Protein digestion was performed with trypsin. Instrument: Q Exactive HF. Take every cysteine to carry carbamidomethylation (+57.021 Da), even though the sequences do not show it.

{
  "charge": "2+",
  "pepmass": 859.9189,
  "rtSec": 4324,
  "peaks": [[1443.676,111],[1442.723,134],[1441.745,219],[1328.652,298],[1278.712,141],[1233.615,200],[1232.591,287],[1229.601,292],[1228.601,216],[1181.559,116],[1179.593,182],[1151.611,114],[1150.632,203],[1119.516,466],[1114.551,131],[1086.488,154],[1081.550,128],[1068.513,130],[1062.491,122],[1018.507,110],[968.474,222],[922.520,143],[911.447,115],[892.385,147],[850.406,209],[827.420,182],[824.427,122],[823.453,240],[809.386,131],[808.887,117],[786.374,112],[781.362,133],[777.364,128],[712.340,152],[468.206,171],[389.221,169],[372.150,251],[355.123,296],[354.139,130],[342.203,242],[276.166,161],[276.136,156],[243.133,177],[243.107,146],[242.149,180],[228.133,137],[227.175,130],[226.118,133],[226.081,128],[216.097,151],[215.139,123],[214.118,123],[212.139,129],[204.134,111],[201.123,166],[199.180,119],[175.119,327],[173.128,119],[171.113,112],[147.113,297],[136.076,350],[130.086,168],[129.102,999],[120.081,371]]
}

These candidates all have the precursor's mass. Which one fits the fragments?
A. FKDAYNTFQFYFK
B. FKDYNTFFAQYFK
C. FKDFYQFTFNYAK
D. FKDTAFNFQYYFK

The answer is C.

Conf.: 90%
Annotated peaks:
| m/z | ion |
|---|---|
| 129.102 | y1-H2O |
| 120.081 | imm. F |
| 136.076 | imm. Y |
| 1328.652 | y10 |
| 147.113 | y1 |
| 130.086 | y1-NH3 |
| 201.123 | y2-NH3 |
| 276.166 | b2 |
| 777.364 | y12-H2O^2+ |
| 1181.559 | y9 |
| 786.374 | y12^2+ |
| 1443.676 | y11 |
| 1018.507 | y8 |
Likely interfering peptide: QNEILGGIDLTDDEGK [z=2] - y2 204.134, b2 243.107, b3 372.150, y8 892.385, y10 1062.491, y11 1119.516, y12 1232.591